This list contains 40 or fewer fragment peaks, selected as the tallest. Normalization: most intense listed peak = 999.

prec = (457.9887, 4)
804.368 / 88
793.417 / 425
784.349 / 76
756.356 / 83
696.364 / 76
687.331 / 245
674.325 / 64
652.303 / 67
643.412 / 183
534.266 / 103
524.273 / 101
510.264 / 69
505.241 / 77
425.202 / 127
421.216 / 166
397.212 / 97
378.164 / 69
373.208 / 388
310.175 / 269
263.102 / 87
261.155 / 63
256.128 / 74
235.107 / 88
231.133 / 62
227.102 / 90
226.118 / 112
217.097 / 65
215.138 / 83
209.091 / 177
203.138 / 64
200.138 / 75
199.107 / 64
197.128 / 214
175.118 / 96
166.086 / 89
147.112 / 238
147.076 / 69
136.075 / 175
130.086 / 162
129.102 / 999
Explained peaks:
147.11 → y1+ +K
373.21 → y3+ +PE
510.26 → y4+ +H
696.36 → y6+ +SV
793.42 → y7+ +P
397.21 → y7++
505.24 → b4+
652.30 → b5+ +F
129.10 → y1-H2O+
130.09 → y1-NH3+
226.12 → b2-NH3+
421.22 → internal PSVH
Proposed sequence: NKFDFNAAKPSVHPEK
Conf.: 90%
Molecular formula: C83H125N23O24; Calculated monoisotopic mass: 1827.9268 Da; Bonds covered: 7 of 15; Neutral mass: 1827.926 Da

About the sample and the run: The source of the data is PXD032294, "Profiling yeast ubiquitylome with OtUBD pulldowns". The material is from Saccharomyces cerevisiae. The sample: material: whole cell lysate, affinity pulldown eluate; medium: YPD; time: mid-exponential phase. Protein cleavage by trypsin. The spectra were recorded on Q Exactive.